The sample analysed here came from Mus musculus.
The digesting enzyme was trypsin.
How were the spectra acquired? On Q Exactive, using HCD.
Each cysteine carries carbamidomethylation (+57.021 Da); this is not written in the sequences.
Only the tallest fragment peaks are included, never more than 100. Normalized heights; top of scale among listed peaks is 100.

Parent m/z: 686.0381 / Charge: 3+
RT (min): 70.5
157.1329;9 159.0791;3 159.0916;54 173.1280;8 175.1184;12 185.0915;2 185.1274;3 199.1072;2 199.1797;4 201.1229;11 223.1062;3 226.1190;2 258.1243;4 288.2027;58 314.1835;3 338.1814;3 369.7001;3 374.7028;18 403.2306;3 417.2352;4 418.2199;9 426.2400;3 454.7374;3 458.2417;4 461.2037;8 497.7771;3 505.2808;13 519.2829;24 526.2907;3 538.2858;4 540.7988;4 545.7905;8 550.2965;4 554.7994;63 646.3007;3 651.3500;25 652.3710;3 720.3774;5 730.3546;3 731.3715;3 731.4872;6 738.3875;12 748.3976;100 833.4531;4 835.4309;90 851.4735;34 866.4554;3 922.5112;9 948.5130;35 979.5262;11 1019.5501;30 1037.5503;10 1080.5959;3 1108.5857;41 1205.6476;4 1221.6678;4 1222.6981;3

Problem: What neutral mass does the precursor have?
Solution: A neutral mass of 2055.092 Da follows from (m/z − 1.00728) × 3.

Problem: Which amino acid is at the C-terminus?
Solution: R (arginine).

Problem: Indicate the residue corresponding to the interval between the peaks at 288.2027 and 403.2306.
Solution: That is a gap of 115.0279, so it matches aspartate (D) (residue mass 115.0269).

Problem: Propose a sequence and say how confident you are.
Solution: K[+114.0429]ASHLSLWAISPTFDLR
Confidence: 99%
Close rivals: none in contention

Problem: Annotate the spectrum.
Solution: y1 175.1184; y2 288.2027; y3 403.2306; y4 550.2965; y6 748.3976; y6²⁺ 374.7028; y7 835.4309; y7²⁺ 418.2199; y8 948.5130; y9 1019.5501; y10 1205.6476; b2 314.1835; b5 651.3500; b6 738.3875; b6²⁺ 369.7001; b7 851.4735; b7²⁺ 426.2400; b8 1037.5503; b8²⁺ 519.2829; b9 1108.5857; b9²⁺ 554.7994; b10 1221.6678; y6-NH3 731.3715; b6-H2O 720.3774; b7-H2O 833.4531; b7-H2O²⁺ 417.2352; b9-H2O²⁺ 545.7905; a9 1080.5959; internal-AI-CO 157.1329; internal-LS-CO 173.1280; internal-SP 185.0915; internal-AI 185.1274; internal-PT 199.1072; internal-LS 201.1229; internal-WA 258.1243; internal-SHL 338.1814; internal-SLWA 458.2417; internal-PTFD 461.2037; Imm-W 159.0916